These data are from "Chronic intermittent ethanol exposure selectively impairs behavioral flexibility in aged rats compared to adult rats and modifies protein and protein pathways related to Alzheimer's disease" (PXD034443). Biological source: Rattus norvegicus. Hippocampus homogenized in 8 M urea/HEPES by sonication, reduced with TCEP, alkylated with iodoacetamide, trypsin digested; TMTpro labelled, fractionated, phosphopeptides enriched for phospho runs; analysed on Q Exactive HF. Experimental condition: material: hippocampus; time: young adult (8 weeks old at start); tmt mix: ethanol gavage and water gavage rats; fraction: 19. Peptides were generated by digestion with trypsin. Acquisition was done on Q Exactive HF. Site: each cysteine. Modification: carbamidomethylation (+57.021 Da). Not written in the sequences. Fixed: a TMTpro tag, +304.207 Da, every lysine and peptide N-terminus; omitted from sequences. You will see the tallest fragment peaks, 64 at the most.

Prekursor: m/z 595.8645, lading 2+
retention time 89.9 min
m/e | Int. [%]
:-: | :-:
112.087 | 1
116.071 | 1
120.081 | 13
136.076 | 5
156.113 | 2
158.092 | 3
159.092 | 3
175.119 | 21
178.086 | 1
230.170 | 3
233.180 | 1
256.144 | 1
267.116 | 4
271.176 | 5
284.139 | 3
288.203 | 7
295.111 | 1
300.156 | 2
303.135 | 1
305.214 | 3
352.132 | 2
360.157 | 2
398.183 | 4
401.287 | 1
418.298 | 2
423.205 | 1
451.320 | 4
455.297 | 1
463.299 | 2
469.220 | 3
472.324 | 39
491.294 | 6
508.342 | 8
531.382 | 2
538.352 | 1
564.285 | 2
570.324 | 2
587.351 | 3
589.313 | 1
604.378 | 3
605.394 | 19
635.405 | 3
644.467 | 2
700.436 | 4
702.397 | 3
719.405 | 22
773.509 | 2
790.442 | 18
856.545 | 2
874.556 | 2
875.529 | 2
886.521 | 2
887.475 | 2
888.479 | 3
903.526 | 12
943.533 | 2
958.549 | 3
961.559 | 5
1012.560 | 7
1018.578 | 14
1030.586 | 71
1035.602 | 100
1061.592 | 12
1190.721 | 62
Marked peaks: 175.12 y(1), 288.20 y(2), 401.29 y(3), 472.32 y(4), 587.35 y(5), 700.44 y(6), 491.29 b(1), 604.38 b(2), 719.41 b(3), 790.44 b(4), 903.53 b(5), 158.09 y(1)-NH3, 271.18 y(2)-NH3, 455.30 y(4)-NH3, 570.32 y(5)-NH3, 463.30 a(1), 875.53 a(5), 1190.72 prec, 300.16 int(LDA), 112.09 Imm-R-NH3, 159.09 Imm-W, 305.21 tag ion
Sequence: WLDALIR
Chance of being right: 0.99
Calculated mass: 1189.7144 Da | Error: +0.1 ppm | Share of listed intensity explained: 40% | Neutral mass: 1189.714 Da
Another precursor seems to contribute: LLLETYLPSK, 3+, precursor 595.71. Ions: 451.32 y(1), 531.38 b(2), 538.35 y(2), 635.41 y(3), 644.47 b(3), 773.51 b(4), 874.56 b(5)